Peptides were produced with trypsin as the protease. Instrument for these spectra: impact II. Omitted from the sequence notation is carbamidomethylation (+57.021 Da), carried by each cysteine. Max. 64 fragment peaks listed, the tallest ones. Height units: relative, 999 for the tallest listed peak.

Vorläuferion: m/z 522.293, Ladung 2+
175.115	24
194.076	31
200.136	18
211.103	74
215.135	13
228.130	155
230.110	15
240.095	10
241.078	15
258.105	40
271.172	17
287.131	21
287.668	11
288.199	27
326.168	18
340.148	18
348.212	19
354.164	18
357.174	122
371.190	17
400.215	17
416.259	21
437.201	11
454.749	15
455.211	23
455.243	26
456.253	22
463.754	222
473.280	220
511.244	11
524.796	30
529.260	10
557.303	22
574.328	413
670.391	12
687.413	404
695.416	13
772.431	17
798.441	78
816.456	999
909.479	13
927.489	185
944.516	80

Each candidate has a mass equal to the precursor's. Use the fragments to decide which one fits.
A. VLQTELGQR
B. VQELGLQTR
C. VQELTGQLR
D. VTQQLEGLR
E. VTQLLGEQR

Result: C, VQELTGQLR. The b and y ions that match come to 2 for A, 7 for B, 10 for C, 2 for D and 1 for E.

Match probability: 0.99
Assigned peaks: 175.12: y1, 288.20: y2, 416.26: y3, 473.28: y4, 574.33: y5, 287.67: y5++, 687.41: y6, 816.46: y7, 944.52: y8, 228.13: b2, 357.17: b3, 271.17: y2-NH3, 456.25: y4-NH3, 557.30: y5-NH3, 670.39: y6-NH3, 798.44: y7-H2O, 400.22: y7-NH3++, 927.49: y8-NH3, 463.75: y8-H2O++, 211.10: b2-NH3, 340.15: b3-NH3, 200.14: a2, 240.10: internal QE-H2O, 258.11: internal QE, 287.13: internal TGQ, 371.19: internal QEL